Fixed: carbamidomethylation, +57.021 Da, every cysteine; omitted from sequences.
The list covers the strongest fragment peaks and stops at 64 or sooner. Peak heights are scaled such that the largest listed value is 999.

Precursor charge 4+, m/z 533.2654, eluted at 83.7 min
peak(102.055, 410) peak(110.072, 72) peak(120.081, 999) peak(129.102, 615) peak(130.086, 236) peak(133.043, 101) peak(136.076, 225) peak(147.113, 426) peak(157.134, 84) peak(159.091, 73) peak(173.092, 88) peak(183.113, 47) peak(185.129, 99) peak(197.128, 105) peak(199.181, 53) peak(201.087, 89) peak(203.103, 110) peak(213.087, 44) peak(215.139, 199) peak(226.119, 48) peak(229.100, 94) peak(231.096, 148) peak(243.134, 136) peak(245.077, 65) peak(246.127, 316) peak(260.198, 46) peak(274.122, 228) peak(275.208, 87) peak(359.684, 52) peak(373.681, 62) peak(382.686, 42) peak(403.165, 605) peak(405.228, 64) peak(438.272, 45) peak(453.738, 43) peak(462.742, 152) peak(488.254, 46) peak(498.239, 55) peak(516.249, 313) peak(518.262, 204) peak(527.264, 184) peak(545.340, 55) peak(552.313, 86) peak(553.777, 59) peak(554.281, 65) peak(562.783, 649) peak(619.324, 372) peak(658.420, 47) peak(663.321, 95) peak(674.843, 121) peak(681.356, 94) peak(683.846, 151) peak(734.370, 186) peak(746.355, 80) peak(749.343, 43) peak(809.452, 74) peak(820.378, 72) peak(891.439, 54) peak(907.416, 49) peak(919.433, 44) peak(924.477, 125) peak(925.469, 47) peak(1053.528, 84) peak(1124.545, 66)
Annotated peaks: y1 at 147.113, y2 at 275.208, y3 at 438.272, y4 at 552.313, y5 at 681.356, y6 at 809.452, y6^2 at 405.228, y7 at 924.477, y7^2 at 462.742, y8 at 1053.528, y8^2 at 527.264, y9^2 at 562.783, y10^2 at 619.324, y11^2 at 683.846, y12^2 at 734.370, b2 at 274.122, b3 at 403.165, b4 at 516.249, b5 at 663.321, y1-H2O at 129.102, y1-NH3 at 130.086, y7-H2O^2 at 453.738, y8-H2O^2 at 518.262, y9-H2O^2 at 553.777, y11-H2O^2 at 674.843, b4-H2O at 498.239, b6-H2O at 746.355, a1 at 133.043, a2 at 246.127, a4 at 488.254, int(LA-CO) at 157.134, int(AE-CO) at 173.092, int(LA) at 185.129, int(AE) at 201.087, int(TE-CO) at 203.103, int(TE-H2O) at 213.087, int(LE-CO) at 215.139, int(TE) at 231.096, int(LE) at 243.134, int(ED) at 245.077, imm E at 102.055, imm F at 120.081, imm Y at 136.076, y9-H2O^2 iso1 at 554.281
Assignment: CLELFTELAEDKENYKK
Conf.: confident
Modified residues: only the fixed ones
Formula: C94H148N22O32S
Monoisotopic mass: 2129.0351 Da
Bond coverage: 15 of 16
Protein match: Heat shock protein HSP 90-alpha (HSP90AA1, P07900)
Protein's organism: Homo sapiens
Neutral mass: 2129.032 Da
Order taken from the database: C1-L2

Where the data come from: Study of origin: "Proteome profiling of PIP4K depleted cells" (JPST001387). Taxonomy: Homo sapiens. Sample conditions: strain: U2OS; material: cells. The digest was prepared with trypsin. Spectrometer: Q Exactive.